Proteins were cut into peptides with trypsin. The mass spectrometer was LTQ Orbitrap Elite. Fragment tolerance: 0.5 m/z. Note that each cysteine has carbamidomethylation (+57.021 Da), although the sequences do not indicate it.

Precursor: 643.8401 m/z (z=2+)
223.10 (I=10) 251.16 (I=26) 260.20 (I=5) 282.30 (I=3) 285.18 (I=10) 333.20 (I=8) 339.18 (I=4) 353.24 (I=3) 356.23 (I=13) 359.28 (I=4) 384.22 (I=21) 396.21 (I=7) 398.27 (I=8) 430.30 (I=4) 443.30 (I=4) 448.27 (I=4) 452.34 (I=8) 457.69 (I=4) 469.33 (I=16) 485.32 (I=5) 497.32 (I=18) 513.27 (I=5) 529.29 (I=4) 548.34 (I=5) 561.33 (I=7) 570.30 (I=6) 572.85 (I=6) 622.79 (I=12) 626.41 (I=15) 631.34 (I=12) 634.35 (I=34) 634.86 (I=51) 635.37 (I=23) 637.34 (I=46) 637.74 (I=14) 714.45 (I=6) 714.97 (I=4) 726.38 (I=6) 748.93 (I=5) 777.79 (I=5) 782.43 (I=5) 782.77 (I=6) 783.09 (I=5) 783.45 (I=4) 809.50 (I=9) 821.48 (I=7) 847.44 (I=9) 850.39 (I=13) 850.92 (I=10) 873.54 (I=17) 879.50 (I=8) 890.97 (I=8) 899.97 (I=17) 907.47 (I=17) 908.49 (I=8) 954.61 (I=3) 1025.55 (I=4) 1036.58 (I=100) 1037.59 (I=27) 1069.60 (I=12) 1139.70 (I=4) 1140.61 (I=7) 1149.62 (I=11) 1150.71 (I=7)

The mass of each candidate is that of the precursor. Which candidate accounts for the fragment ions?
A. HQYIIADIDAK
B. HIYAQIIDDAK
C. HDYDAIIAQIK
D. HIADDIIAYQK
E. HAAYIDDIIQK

Candidate B. Compare the matched b and y ions: 8 for A, 13 for B, 6 for C, 8 for D and 4 for E.

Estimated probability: 0.99
Annotated peaks:
m/z 223.10: a2
m/z 251.16: b2
m/z 333.20: y3
m/z 396.21: b3-H2O
m/z 430.30: y4-H2O
m/z 448.27: y4
m/z 485.32: b4
m/z 561.33: y5
m/z 634.86: p-H2O(2+)
m/z 726.38: b6
m/z 821.48: b7-H2O
m/z 873.54: y8
m/z 954.61: b8
m/z 1036.58: y9
m/z 1037.59: y9 isotope
m/z 1069.60: b9
m/z 1140.61: b10
m/z 1149.62: y10
m/z 1150.71: y10 isotope